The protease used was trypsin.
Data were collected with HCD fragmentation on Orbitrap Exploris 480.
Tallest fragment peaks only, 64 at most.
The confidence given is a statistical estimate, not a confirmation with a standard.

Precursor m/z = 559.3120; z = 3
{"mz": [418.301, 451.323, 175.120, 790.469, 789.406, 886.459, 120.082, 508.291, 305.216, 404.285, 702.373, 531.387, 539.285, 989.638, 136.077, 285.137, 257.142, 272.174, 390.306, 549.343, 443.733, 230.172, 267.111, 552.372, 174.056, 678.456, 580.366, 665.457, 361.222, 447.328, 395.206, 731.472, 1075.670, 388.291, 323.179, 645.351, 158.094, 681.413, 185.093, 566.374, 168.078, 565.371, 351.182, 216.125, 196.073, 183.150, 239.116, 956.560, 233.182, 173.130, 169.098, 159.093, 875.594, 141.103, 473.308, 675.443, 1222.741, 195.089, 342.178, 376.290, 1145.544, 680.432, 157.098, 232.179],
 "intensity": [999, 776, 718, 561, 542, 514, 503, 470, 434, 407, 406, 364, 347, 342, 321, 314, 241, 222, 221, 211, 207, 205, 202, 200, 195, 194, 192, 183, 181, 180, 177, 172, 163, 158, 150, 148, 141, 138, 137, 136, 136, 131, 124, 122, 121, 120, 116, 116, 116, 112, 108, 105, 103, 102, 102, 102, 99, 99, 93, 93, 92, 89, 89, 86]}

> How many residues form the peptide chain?
Length: 13 residues.

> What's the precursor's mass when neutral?
First m/z − 1.00728, then × 3: 1674.914 Da.

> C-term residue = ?
Arginine, written R.

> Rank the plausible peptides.
[TMTpro]-IISGDPSGHFSVR
Chance of being right: 0.99

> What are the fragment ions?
{"immonium F": 120.082, "PS-CO internal": 157.098, "y1-NH3": 158.094, "y1": 175.120, "PS internal": 185.093, "GH internal": 195.089, "HF-CO internal": 257.142, "HF internal": 285.137, "intact tag": 305.216, "y5++": 323.179, "y3": 361.222, "a1": 390.306, "y7++": 395.206, "b1": 418.301, "y8++": 443.733, "y4": 508.291, "b2": 531.387, "y5": 645.351, "b4": 675.443, "y6": 702.373, "y7": 789.406, "b5": 790.469, "y8": 886.459, "y11": 1145.544}

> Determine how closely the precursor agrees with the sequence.
m/z calculated: 559.3077. Resulting error: +7.6 ppm.

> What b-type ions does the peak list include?
b1, b2, b4 and b5.

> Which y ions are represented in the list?
y1, y3, y4, y5, y6, y7, y8 and y11.

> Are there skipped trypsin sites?
No.